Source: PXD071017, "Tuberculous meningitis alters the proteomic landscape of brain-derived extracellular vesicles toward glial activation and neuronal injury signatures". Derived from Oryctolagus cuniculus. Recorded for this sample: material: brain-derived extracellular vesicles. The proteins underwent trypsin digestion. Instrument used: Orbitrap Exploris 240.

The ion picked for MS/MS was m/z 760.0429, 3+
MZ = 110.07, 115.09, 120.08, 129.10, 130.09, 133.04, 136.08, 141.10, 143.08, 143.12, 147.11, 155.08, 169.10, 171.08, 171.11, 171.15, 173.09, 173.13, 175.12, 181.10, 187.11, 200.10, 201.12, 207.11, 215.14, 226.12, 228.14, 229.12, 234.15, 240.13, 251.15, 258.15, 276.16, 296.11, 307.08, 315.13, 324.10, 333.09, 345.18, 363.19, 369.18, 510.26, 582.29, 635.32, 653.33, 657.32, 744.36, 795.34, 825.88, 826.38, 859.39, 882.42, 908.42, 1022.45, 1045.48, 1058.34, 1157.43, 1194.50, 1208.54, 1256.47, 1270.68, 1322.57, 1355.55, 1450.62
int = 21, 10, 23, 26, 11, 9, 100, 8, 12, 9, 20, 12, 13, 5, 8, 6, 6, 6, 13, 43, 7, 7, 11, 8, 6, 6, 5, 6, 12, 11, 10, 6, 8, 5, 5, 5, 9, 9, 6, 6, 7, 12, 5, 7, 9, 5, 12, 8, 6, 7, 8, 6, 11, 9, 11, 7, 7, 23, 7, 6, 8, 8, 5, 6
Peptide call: AALTSALSIQNYHLEC[Carbamidomethyl]TETR
Probability correct: 99%
Modifications: carbamidomethylation on C16 | Elemental formula: C96H156N28O34S | Calculated monoisotopic mass: 2277.1059 Da | Error: +0.4 ppm | Share of listed intensity explained: 34% | Cleavages seen: 11 of 19 | Protein: Spectrin beta chain (SPTBN2, G1T7I5) | Position in protein: 986-1005 | Organism: Oryctolagus cuniculus | Precursor neutral mass: 2277.107 Da
Assigned peaks: imm. H at 110.07, a2 at 115.09, imm. C(cam) at 133.04, imm. Y at 136.08, b2 at 143.08, y1 at 175.12, y2 at 276.16, y6 at 795.34, y13++ at 825.88, y13++ isotope at 826.38, y14++ at 882.42, y7 at 908.42, y8 at 1045.48, y9 at 1208.54, y10 at 1322.57, y11 at 1450.62
Probable second peptide in the scan: YC[Carbamidomethyl]GDYDSFFESK (2+, m/z 759.30): y1 at 147.11, y2 at 234.15, b2 at 324.10, y3 at 363.19, y4 at 510.26, y6 at 744.36, y7 at 859.39, y8 at 1022.45, y10 at 1194.50